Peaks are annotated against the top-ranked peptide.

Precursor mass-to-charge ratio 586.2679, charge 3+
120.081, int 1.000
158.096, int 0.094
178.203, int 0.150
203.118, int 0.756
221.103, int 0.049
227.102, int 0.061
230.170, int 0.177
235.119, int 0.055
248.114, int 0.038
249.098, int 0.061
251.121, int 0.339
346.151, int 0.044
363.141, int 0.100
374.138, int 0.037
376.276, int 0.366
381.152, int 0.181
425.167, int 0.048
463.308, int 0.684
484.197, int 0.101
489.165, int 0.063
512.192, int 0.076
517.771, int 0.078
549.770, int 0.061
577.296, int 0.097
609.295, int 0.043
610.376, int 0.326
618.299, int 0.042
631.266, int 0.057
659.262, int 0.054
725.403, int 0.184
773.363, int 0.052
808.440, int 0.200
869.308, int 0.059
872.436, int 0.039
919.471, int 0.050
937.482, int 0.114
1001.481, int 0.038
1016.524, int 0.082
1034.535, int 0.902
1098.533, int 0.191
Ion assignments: 376.276 [y1 +K(tmt)], 463.308 [y2 +S], 610.376 [y3 +F], 725.403 [y4 +D], 872.436 [y5 +M(ox)], 1001.481 [y6 +E], 1098.533 [y7 +P], 549.770 [y7(2+)], 618.299 [y8(2+) +H], 659.262 [b5], 808.440 [y5-CH4SO], 937.482 [y6-CH4SO], 1034.535 [y7-CH4SO], 517.771 [y7-CH4SO(2+)], 609.295 [y8-H2O(2+)], 251.121 [a2], 631.266 [a5], 227.102 [internal PE], 235.119 [internal HP], 374.138 [internal PEM(ox)], 381.152 [internal DQH], 489.165 [internal PEM(ox)D], 512.192 [internal MDQH], 120.081 [imm. F], 230.170 [tag ion]
Call: FMDQHPEM(ox)DFSK(tmt)
How sure: secure, 98%
PTMs: oxidation on M8 and a TMT 6/10/11-plex tag on K12; Chemical formula: C74[13C]4H114N17[15N]O24S2; Calculated mass: 1755.7799 Da; Share of listed intensity explained: 75%; Bond coverage: 8 of 11; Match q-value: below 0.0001; Protein's organism: Mus musculus; Neutral mass: 1755.782 Da

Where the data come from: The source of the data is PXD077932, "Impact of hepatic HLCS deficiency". The sample is from Mus musculus. Conditions of this sample: run type: fraction series; material: liver; genotype: Hlcs floxed; time: 24 h fasted; tmt mix: eGFP-injected control and iCre-injected Hlcs liver knockout; fraction: 22. The proteins underwent trypsin digestion. The mass spectrometer used was Orbitrap Fusion Lumos, with HCD as the fragmentation method.